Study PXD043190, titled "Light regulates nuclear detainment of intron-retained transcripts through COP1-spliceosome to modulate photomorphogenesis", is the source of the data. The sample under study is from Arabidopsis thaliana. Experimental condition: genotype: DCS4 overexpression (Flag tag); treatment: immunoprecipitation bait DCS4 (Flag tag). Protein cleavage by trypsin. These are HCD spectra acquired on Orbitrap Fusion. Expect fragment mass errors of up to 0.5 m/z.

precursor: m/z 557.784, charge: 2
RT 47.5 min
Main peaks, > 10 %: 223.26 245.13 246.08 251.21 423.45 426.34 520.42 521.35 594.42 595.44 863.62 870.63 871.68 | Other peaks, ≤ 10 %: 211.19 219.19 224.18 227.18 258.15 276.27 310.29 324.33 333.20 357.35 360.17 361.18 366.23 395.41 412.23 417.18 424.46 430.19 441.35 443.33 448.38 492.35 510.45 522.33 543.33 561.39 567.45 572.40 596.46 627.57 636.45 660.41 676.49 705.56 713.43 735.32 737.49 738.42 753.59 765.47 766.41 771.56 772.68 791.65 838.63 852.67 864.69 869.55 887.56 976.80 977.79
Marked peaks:
y2-H2O	227.18
y2	245.13
b3	310.29
y3	360.17
a4	395.41
b4	423.45
y4-H2O	443.33
b5-H2O	492.35
b5	510.45
b6	567.45
b7-H2O	636.45
b8-H2O	737.49
b8-H2O isotope	738.42
b9	870.63
b9 isotope	871.68
Peptide: VPILSGSTDPE
Chance of being right: 0.99
Modifications: none
Molecular formula: C48H79N11O19
Calculated mass: 1113.5554 Da
Bond coverage: 6 of 10
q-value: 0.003
Observed mass: 1113.553 Da
Cleavage: one end was not made by the enzyme
Order not shown by the fragments: V1-I3, S7-T8, P10-E11